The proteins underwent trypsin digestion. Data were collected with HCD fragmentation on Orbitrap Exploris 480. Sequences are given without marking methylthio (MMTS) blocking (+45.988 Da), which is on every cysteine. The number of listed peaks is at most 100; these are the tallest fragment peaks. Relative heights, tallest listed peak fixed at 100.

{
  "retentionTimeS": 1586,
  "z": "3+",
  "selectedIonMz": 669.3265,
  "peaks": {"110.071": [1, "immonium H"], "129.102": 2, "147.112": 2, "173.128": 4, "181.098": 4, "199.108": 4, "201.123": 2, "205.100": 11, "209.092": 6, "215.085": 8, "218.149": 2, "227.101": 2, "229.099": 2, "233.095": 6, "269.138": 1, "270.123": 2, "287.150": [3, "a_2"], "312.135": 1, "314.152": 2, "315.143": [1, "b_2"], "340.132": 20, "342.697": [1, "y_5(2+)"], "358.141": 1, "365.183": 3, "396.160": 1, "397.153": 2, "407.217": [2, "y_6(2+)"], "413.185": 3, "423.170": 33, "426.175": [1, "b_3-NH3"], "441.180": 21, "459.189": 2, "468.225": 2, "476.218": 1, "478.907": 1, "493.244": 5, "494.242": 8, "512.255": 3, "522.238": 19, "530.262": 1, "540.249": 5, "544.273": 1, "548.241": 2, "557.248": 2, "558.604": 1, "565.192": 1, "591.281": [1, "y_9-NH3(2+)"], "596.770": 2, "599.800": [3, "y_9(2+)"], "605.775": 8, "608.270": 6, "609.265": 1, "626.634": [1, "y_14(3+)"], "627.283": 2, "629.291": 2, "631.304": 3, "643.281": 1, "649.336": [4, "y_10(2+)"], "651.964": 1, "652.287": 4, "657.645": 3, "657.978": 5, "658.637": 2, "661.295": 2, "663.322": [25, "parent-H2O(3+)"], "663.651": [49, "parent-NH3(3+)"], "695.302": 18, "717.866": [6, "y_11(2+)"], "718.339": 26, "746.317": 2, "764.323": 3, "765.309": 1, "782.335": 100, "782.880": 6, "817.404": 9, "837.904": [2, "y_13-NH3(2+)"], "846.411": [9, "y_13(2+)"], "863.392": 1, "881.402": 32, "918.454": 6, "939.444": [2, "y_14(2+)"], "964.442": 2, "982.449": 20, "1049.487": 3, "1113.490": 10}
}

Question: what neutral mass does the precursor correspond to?
First m/z − 1.00728, then × 3: 2004.958 Da.

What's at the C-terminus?
Arginine, i.e. R.

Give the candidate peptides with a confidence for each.
1. QWQEHVQQEEQQRPR - 99%
Probable co-eluting peptide: EPMTVSSDQM(ox)AK/2 at m/z 670.30, with y_1 147.11, y_2 218.15, b_2 227.10, b_3 358.14, y_3 365.18, b_4 459.19, y_4 493.24, y_5 608.27, y_6 695.30, y_7 782.34, y_8 881.40, y_9 982.45, y_10 1113.49